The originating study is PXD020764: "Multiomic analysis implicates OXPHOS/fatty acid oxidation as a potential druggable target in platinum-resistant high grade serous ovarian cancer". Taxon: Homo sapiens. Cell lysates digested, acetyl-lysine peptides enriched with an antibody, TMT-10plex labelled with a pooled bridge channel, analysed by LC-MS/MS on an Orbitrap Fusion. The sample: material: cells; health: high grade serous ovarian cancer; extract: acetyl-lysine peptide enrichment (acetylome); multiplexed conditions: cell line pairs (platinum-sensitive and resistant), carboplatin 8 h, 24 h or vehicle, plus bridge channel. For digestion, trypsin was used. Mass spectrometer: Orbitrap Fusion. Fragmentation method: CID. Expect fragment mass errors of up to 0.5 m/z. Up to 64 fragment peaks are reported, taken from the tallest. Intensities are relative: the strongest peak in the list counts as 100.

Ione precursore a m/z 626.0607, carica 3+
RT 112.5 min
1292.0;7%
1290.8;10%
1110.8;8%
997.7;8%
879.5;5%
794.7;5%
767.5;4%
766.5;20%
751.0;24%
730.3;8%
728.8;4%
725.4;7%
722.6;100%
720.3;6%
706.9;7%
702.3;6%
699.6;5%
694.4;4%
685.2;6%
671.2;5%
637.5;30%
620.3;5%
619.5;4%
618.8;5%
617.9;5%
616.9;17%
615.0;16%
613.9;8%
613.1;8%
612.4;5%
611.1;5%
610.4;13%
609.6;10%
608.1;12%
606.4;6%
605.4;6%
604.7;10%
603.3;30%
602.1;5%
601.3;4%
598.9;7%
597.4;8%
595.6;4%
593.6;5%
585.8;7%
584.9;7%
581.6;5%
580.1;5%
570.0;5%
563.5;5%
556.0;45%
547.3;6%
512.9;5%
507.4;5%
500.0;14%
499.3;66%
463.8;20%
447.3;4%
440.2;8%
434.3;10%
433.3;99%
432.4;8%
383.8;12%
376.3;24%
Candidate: (+229.16)-VANVSLLALYK(+42.01)GK(+229.16), 99%
Mods: a TMT 6/10/11-plex tag on the N-terminus, acetylation on K11 and a TMT 6/10/11-plex tag on K13
Formula: C82[13C]8H152N18[15N]2O22
Theoretical neutral mass: 1875.1599 Da
Bond coverage: 6 of 12
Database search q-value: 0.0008
From protein: Small ribosomal subunit protein uS12 (RPS23, P62266)
Position in protein: 125-137
Measured neutral mass: 1875.160 Da
Peak identities:
- 376.3: y1+
- 383.8: y4++
- 433.3: y2+
- 434.3: y2+ 13C
- 440.2: y5++
- 463.8: b7++
- 499.3: b8++
- 556.0: b9++
- 603.3: y3+
- 637.5: b10++
- 722.6: b11++
- 751.0: b12++
- 766.5: y4+
- 767.5: y4+ 13C
- 879.5: y5+
- 997.7: b8+
- 1110.8: b9+